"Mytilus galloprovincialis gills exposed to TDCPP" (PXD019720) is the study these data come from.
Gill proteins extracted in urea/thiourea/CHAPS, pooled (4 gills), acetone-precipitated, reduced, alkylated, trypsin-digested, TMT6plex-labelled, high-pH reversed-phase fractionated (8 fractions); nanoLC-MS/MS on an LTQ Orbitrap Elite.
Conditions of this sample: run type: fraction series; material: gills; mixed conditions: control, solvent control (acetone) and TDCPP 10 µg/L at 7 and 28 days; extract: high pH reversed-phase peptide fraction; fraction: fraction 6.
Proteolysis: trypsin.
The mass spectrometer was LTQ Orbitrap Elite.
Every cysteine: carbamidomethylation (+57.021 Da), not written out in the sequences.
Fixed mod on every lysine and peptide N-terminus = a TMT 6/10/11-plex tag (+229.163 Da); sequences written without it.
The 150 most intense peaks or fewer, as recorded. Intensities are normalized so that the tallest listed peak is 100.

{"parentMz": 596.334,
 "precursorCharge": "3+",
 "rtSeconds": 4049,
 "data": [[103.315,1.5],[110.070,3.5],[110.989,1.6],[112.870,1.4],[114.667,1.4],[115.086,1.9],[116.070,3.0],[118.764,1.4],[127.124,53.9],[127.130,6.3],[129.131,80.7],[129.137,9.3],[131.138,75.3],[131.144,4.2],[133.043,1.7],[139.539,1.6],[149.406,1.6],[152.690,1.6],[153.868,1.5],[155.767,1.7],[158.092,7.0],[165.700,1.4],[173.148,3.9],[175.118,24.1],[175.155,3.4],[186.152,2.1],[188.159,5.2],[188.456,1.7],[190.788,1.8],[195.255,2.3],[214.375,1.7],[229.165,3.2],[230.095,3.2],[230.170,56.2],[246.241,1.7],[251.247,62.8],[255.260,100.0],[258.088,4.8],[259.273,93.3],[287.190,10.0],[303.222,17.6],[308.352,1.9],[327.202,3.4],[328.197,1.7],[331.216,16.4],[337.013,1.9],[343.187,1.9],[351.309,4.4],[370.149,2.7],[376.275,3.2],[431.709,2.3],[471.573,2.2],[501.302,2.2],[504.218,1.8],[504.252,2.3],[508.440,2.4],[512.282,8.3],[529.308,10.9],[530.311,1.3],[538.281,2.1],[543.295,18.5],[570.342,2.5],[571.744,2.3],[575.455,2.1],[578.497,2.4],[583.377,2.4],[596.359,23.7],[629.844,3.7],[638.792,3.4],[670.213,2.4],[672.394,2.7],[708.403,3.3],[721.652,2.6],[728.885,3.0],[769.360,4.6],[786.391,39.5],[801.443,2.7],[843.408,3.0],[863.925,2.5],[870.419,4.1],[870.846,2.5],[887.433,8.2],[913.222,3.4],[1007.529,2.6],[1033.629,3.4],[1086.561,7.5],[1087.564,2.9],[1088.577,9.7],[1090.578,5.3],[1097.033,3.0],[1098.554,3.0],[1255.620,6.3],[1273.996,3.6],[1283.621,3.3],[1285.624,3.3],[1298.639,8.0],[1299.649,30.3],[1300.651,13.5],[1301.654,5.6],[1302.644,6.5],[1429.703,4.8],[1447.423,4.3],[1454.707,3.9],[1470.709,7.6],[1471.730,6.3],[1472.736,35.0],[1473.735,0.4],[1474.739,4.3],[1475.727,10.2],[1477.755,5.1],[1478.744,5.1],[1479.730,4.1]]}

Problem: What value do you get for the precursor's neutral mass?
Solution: Neutral mass = 3 × (m/z − 1.00728) = 1785.980 Da.

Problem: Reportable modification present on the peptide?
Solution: Modifications to report: none.

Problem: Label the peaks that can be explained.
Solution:
reporter: 127.12
reporter: 127.13
reporter: 129.13
reporter: 129.14
reporter: 131.14
reporter: 131.14
Imm-C(cam): 133.04
y1-NH3: 158.09
y1: 175.12
intact tag: 230.17
a1: 303.22
y3-NH3: 328.20
b1: 331.22
b5++: 501.30
y5-NH3: 512.28
y5: 529.31
y5 13C: 530.31
b3: 543.30
internal PDK: 570.34
b7++: 629.84
y11++: 728.89
y7-NH3: 769.36
y7: 786.39
y8-NH3: 870.42
y8: 887.43

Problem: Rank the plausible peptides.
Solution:
- TPDKTPCPSGLR, probability 99%

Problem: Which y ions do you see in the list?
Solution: y1, y5, y7, y8 and y11.

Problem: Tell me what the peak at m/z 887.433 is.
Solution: m/z 887.433 is labelled y8, which refers to the last 8 residues (TPCPSGLR), charge 1+.

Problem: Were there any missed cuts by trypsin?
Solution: 1 skipped, after K4.

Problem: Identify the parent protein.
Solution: Uncharacterized protein (MGAL_10B088874, A0A8B6CMI3), residues 95 to 106.